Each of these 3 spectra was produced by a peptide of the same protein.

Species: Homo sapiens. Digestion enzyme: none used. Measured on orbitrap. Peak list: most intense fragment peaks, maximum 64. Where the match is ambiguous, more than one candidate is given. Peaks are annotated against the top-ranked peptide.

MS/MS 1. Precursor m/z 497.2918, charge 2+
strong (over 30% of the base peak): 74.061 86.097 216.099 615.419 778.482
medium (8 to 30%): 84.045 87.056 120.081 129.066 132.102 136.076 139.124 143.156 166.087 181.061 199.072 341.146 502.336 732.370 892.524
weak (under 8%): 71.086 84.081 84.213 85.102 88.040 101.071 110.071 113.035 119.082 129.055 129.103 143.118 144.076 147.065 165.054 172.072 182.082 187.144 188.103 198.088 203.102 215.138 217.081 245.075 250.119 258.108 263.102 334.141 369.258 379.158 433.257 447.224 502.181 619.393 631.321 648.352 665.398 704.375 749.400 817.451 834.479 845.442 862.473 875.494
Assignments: y1 +I 132.102; y4 +RTL 502.336; y5 +L 615.419; y6 +Y 778.482; y7 +N 892.524; b2 +TN 216.099; b3 +Y 379.158; b5 +LR 648.352; b6 +T 749.400; b7 +L 862.473; y7-NH3 875.494; b2-H2O 198.088; b2-NH3 199.072; b5-NH3 631.321; b6-NH3 732.370; b7-NH3 845.442; a1 74.061; a2 188.103; a7 834.479; int TL-CO 187.144; int TL 215.138; int YLR 433.257; immonium L/I 86.097; immonium N 87.056; immonium Y 136.076
Leading candidate: TNYLRTLI
Est. probability: 0.99

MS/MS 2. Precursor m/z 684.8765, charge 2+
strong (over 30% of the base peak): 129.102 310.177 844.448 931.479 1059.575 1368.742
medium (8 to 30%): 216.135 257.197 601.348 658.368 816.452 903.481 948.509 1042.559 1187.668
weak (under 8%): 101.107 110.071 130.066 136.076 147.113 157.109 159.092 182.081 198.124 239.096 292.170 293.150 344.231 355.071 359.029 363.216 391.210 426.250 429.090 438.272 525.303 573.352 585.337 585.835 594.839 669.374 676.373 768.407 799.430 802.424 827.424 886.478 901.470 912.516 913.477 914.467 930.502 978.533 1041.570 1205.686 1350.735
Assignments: y1 +Y 182.081; y2 +K 310.177; y3 +K 438.272; y4 +S 525.303; y6 +GW 768.407; b3 +RYA 391.210; b5 +PL 601.348; b6 +G 658.368; b7 +W 844.448; b8 +S 931.479; b9 +K 1059.575; b10 +K 1187.668; y2-NH3 293.150; b5-H2O 2+ 292.170; b7-NH3 827.424; b8-H2O 913.477; b9-H2O 1041.570; b10-H2O 2+ 585.337; a3 363.216; a5 573.352; a7 816.452; a8 903.481; prec 1368.742; int SK-H2O 198.124; int SK 216.135; int KK 257.197; int SKK 344.231; int PLGWSK 669.374; immonium K 101.107; immonium Y 136.076; immonium W 159.092
Leading candidate: RYAPLGWSKKY
Est. probability: 0.99

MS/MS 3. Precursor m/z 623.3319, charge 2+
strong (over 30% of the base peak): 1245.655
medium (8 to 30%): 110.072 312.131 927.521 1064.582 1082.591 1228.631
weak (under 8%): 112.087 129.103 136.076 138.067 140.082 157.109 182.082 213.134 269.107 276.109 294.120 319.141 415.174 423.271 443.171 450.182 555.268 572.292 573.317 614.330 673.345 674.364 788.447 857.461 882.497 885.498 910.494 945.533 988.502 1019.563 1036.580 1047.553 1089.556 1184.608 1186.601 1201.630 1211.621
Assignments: y1 +Y 182.082; y2 +H 319.141; y4 +PR 572.292; y5 +T 673.345; y7 +AI 857.461; y8 +M 988.502; y9 +T 1089.556; b5 573.317; b6 +T 674.364; b8 +PR 927.521; b9 +H 1064.582; y4-NH3 555.268; b8-NH3 910.494; b9-NH3 1047.553; a9 1036.580; prec-H2O 2+ 614.330; prec 1245.655; immonium H 110.072; immonium R-NH3 112.087; immonium Y 136.076
Leading candidate: RTMAITPRHY
Est. probability: 0.99

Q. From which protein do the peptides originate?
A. Cytoplasmic dynein 1 heavy chain 1 (DYNC1H1, Q14204).